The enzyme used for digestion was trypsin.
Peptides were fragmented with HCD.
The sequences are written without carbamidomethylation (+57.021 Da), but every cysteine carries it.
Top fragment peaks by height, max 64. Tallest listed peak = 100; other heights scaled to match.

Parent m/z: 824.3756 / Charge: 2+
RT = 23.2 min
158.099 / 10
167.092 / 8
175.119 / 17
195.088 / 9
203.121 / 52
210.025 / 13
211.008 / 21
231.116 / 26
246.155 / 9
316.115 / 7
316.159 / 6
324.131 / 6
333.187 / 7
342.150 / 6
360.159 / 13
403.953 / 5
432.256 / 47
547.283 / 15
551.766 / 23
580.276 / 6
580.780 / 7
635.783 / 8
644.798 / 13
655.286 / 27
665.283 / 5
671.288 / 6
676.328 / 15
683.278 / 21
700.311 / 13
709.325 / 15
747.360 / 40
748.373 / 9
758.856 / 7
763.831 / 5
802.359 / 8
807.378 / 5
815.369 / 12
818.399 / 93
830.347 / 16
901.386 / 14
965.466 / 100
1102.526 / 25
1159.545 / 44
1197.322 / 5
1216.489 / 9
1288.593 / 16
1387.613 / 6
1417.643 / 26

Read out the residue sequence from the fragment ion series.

The 2+ precursor ion, m/z 824.3756, has neutral mass 1646.737 Da.

The y ions, taken from the C-terminus, build up from water plus a proton (19.018):
y1 175.119: +156.101 = R
y3 333.187: +158.068 = perhaps A + S, or G + T (order unknown)
y4 432.256: +99.069 = V
y5 547.283: +115.027 = D
y6 676.328: +129.045 = E
y7 747.360: +71.032 = A
y8 818.399: +71.039 = A
y9 965.466: +147.067 = F
y10 1102.526: +137.060 = H
y11 1159.545: +57.019 = G
y12 1288.593: +129.048 = E
y13 1417.643: +129.050 = E
From the final y ion to the full peptide (MH+): 230.10 = perhaps E + T, or M + V (order unknown)

b-ion series, N-terminus onward, starting at 1.007 (a proton):
b2 231.116: +230.109 = perhaps E + T, or M + V (order unknown)
b3 360.159: +129.043 = E
b ion 683.278: +323.119 = perhaps H + W (order unknown)
b ion 830.347: +147.069 = F
b ion 901.386: +71.039 = A
b ion 1216.489: +315.103 = perhaps E + W (order unknown)

These steps get as far as [230.109 Da]EEGHFAAEDV[158.068 Da]R, leaving the gaps open.

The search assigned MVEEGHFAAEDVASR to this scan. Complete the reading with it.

MV accounts for the 230.109 gap (calc. 230.109).
AS accounts for the 158.068 gap (calc. 158.069).
Its calculated mass is 1646.736 Da, and the precursor gives 1646.737.

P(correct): 99%
Annotated peaks: 167.092 internal GH-CO, 175.119 y1, 195.088 internal GH, 203.121 a2, 231.116 b2, 316.115 internal EEG, 316.159 y3-NH3, 324.131 internal EGH, 333.187 y3, 342.150 b3-H2O, 360.159 b3, 432.256 y4, 547.283 y5, 551.766 y10^2+, 580.276 y11^2+, 580.780 y11^2+ M+1, 644.798 y12^2+, 655.286 a6, 676.328 y6, 683.278 b6, 700.311 y13-H2O^2+, 709.325 y13^2+, 747.360 y7, 758.856 y14^2+, 802.359 a7, 815.369 prec-H2O^2+, 818.399 y8, 830.347 b7, 901.386 b8, 965.466 y9, 1102.526 y10, 1159.545 y11, 1216.489 b11, 1288.593 y12, 1417.643 y13